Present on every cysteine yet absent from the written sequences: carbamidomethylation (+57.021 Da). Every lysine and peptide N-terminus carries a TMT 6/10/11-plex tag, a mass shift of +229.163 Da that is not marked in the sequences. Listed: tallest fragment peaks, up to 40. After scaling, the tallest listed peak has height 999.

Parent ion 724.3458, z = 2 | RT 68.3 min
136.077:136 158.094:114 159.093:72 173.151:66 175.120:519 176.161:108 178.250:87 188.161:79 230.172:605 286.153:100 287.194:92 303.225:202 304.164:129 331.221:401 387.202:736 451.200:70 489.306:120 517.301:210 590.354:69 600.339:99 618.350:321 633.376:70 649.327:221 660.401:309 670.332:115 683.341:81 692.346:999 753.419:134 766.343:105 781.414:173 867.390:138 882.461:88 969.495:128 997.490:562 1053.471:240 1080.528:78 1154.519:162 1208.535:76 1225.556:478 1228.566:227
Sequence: TWTYTDM[Oxidation]ER, probability 99%
Elemental formula: C60[13C]4H95N14[15N]O21S
Calculated mass: 1446.6652 Da
Mass error: +8.2 ppm
Explained intensity: 75%
Bonds covered: 8 of 8
Taxon: Desulfitobacterium hafniense
Peaks accounted for: prec-CH4SO^2+ 692.346, y3-CH4SO 387.202, intact tag 230.172, b6 997.490, y1 175.120, b1 331.221, b3 618.350, y8-CH4SO 1053.471, b2 517.301, a1 303.225, b4 781.414, y7-CH4SO 867.390, Imm-Y 136.077, a4 753.419, y2 304.164, a6 969.495, a2 489.306, y1-NH3 158.094, y6-CH4SO 766.343, y2-H2O 286.153, b3-H2O 600.339, b5 882.461, b7-CH4SO 1080.528, Imm-W 159.093, y3 451.200, a3 590.354

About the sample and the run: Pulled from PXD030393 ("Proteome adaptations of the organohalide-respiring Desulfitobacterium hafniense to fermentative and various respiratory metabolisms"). Species: Desulfitobacterium hafniense DCB-2. Sample conditions: strain: DCB-2; material: cells; extract: OFF-Gel peptide fraction; fraction: 02. Proteins were subjected to digestion with trypsin. The instrument in this experiment was Orbitrap Fusion Lumos; ions were fragmented by HCD.